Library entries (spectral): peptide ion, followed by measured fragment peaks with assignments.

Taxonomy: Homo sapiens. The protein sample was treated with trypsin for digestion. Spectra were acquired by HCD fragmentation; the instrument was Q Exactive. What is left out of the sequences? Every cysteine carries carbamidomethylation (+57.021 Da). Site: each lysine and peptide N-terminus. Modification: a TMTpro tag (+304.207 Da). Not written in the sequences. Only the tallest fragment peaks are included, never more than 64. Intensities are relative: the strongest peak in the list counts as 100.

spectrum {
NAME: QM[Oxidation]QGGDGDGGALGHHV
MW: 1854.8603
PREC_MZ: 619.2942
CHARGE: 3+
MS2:
101.071   16 [Imm-Q]
110.072   45 [Imm-H]
115.051   4 [int(GG)]
138.066   3
145.061   3 [int(GD-CO)]
156.077   7
165.069   5
167.093   4 [int(GH-CO)]
169.061   3
173.056   11 [int(GD)]
186.088   5 [int(QG)]
195.088   5 [int(GH)]
203.143   4
209.140   5
217.141   9
230.077   9 [int(GGD)]
236.148   9
237.135   5 [y2-H2O]
255.146   46 [y2]
258.659   13
267.172   18
275.125   9 [int(HH)]
282.144   7
290.658   17
299.171   8 [int(GGAL)]
305.214   13 [intact tag]
308.172   4 [int(LGH)]
314.136   9
314.175   6
322.241   9
322.688   6
328.688   3
332.147   7 [int(GHH)]
340.126   4
342.686   5
351.197   5
374.685   3
383.198   6
384.115   3
392.205   12 [y3]
405.279   14 [a1]
414.189   13
432.269   5
433.274   100 [b1]
449.226   15 [y4]
465.257   6
488.316   5
493.253   7
516.310   13 [b2-CH4SO]
562.310   10 [y5]
580.310   24 [b2]
630.311   4
633.348   4 [y6]
637.306   3
644.369   6 [b3-CH4SO]
665.299   3
680.371   3 [a3]
690.370   5 [y7]
701.390   4 [b4-CH4SO]
708.368   8 [b3]
747.390   14 [y8]
765.390   4 [b4]
873.439   4 [b6-CH4SO]
919.440   7 [y10]
}
Confidence: high, 99%